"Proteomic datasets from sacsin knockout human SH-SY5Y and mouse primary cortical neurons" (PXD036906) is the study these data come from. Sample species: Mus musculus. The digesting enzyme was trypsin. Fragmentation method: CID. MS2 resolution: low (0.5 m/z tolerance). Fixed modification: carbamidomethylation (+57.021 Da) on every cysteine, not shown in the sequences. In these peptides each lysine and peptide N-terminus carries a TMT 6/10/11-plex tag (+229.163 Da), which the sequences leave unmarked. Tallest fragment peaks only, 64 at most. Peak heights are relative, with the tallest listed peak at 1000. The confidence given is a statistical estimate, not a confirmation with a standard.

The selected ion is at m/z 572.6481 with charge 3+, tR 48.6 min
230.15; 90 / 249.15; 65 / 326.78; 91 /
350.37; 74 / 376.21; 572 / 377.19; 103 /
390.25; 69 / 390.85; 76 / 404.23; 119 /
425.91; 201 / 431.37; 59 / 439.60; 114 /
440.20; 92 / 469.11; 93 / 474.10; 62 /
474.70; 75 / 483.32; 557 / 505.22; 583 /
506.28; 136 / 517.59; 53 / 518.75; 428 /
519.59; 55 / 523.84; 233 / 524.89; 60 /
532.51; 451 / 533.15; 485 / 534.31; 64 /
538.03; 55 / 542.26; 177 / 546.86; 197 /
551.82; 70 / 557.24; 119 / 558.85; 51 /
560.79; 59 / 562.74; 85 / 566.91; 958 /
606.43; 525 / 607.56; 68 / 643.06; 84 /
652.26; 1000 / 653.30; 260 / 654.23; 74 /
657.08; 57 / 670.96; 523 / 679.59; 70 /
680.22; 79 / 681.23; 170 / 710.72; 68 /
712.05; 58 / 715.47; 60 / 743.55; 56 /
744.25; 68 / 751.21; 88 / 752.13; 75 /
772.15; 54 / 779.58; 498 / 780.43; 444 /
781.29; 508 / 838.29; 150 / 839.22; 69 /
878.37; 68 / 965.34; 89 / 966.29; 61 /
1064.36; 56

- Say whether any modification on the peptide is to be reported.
  No.

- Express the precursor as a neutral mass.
  1714.922 Da = 3 × (m/z − 1.00728).

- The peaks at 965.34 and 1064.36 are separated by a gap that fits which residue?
  A difference of 99.02 is observed; it matches valine (V), residue mass 99.07.

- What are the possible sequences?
  RNCFASVFEK (confidence 99%)

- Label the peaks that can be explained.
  {"326.78": "y3++", "376.21": "y1+", "377.19": "y1+ isotope", "404.23": "b4++", "439.60": "b5++", "483.32": "b6++", "505.22": "y2+", "506.28": "y2+ isotope", "523.84": "b7-H2O++", "533.15": "b7++", "566.91": "p-H2O+++", "606.43": "b8++", "652.26": "y3+", "653.30": "y3+ isotope", "670.96": "b9++", "751.21": "y4+", "838.29": "y5+", "839.22": "y5+ isotope", "878.37": "b5+", "965.34": "b6+", "966.29": "b6+ isotope", "1064.36": "b7+"}

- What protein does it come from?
  Actin-related protein 2/3 complex subunit 2 (Arpc2, Q9CVB6), residues 118 to 127.